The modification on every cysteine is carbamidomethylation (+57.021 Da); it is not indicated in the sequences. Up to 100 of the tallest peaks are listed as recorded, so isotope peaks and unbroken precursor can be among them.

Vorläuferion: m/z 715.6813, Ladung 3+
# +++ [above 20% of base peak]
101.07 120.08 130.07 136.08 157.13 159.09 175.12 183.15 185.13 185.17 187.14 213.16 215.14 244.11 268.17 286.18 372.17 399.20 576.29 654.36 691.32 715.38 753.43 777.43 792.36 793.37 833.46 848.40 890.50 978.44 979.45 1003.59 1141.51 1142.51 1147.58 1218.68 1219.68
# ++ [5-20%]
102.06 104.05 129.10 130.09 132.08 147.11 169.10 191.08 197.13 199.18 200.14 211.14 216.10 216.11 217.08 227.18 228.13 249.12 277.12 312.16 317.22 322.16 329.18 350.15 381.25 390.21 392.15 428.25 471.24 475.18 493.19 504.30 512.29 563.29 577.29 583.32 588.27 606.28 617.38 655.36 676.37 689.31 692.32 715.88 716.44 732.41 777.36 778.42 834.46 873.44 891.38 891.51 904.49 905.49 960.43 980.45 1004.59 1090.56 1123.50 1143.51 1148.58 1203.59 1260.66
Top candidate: AITIFEDTIYWTDWNTR
Conf.: secure
Modified residues: none
Calculated monoisotopic mass: 2144.0215 Da
Share of listed intensity explained: 52%
From protein: Low-density lipoprotein receptor-related protein 2 (LRP2, P98164)
Residues: 3412-3428
Organism: Homo sapiens
Residues the ladder does not order: A1-I2, I4-I9, N15-T16
Ions assigned: 102.06 [imm(E)] | 120.08 [imm(F)] | 136.08 [imm(Y)] | 157.13 [a2] | 159.09 [imm(W)] | 175.12 [y1] | 185.13 [b2] | 187.14 [int(IT-CO)] | 197.13 [int(IT-H2O)] | 215.14 [int(IT)] | 216.10 [int(NT)] | 217.08 [int(DT)] | 249.12 [int(FE-CO)] | 268.17 [b3-H2O] | 277.12 [int(FE)] | 286.18 [b3] | 322.16 [int(YW-CO)] | 350.15 [int(YW)] | 381.25 [b4-H2O] | 390.21 [y3] | 392.15 [int(FED)] | 493.19 [int(FEDT)] | 576.29 [y4] | 577.29 [y4 M+1] | 691.32 [y5] | 692.32 [y5 M+1] | 792.36 [y6] | 793.37 [y6 M+1] | 873.44 [b8-H2O] | 960.43 [y7-H2O] | 978.44 [y7] | 979.45 [y7 M+1] | 980.45 [y7 M+2] | 1123.50 [y8-H2O] | 1141.51 [y8] | 1142.51 [y8 M+1] | 1143.51 [y8 M+2]

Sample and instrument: The sample under study is from Homo sapiens. Experimental condition: material: kidney tissue; method: LC-MS/MS, Q Exactive HF. Dissociation method: HCD.